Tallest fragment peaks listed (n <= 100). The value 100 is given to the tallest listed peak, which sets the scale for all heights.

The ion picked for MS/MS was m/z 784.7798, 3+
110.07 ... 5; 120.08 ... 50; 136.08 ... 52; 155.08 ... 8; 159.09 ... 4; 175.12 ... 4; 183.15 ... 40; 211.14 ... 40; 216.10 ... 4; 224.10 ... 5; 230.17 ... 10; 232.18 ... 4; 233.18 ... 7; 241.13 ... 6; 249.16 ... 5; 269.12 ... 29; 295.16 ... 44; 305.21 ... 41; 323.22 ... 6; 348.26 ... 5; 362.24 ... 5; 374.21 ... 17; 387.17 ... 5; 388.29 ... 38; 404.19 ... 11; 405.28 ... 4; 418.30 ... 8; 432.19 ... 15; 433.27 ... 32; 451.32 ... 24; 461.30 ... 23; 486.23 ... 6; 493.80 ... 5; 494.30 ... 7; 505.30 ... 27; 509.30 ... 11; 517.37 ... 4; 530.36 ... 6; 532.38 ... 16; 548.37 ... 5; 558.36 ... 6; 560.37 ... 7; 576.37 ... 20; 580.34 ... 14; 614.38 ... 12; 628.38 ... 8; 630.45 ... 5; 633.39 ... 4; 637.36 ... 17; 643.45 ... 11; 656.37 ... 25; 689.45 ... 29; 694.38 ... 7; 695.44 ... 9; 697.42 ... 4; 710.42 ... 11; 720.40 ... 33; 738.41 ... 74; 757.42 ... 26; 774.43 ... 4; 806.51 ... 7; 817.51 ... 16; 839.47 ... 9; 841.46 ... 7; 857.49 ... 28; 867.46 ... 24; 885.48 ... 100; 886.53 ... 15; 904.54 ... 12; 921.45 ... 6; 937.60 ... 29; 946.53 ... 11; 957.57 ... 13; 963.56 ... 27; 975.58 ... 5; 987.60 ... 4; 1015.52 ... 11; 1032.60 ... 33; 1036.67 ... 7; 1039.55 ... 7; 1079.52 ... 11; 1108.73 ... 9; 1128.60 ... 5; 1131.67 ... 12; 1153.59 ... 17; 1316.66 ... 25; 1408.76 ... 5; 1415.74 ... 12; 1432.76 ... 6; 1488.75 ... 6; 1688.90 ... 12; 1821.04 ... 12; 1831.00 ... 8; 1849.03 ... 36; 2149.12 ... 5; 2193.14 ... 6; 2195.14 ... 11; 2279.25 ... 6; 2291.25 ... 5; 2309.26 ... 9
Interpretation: [+304.2071]-QFGTFPGNYVK[+304.2071]PLYL
Estimated probability: 99%
Alternatives: none
Molecular formula: C102[13C]14H172N20[15N]4O27
Monoisotopic mass: 2351.3175 Da
Precursor mass error: +0.0 ppm
Explained intensity: 50%
Assignments: imm F 120.08; imm Y 136.08; internal-PGN 269.12; y2 295.16; intact tag 305.21; internal-PLY 374.21; a1 405.28; internal-PGNY 432.19; b1 433.27; y4 505.30; b2 580.34; b3 637.36; internal-K[+304.2071]PL 643.45; internal-YVK[+304.2071] 695.44; a4 710.42; b4-18 720.40; b4 738.41; internal-K[+304.2071]PLY 806.51; a5 857.49; b5-18 867.46; b5 885.48; y5 937.60; internal-PGNYVK[+304.2071] 963.56; y6 1036.67; b7 1039.55; b8 1153.59; b9 1316.66; b10 1415.74; b11-17 1831.00
Likely also present: [+304.2071]-ISALQSAGVIVSMSPAQLGTC[+57.0215]M[+15.9949]YK[+304.2071] [z=4] - y1 451.32; b3 576.37; y2 614.38; b4 689.45; b5 817.51; b6 904.54; y4 921.45; b7 975.58; b8 1032.60; y6 1079.52; b9 1131.67; y10 1488.75

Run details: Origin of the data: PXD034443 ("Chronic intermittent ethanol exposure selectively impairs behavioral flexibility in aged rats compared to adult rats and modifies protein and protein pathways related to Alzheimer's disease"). Material from Rattus norvegicus was analysed. Sample details: material: hippocampus; time: aged (70 weeks old at start); tmt mix: ethanol gavage and water gavage rats; fraction: 21. Digest: trypsin. These spectra were measured on Q Exactive HF.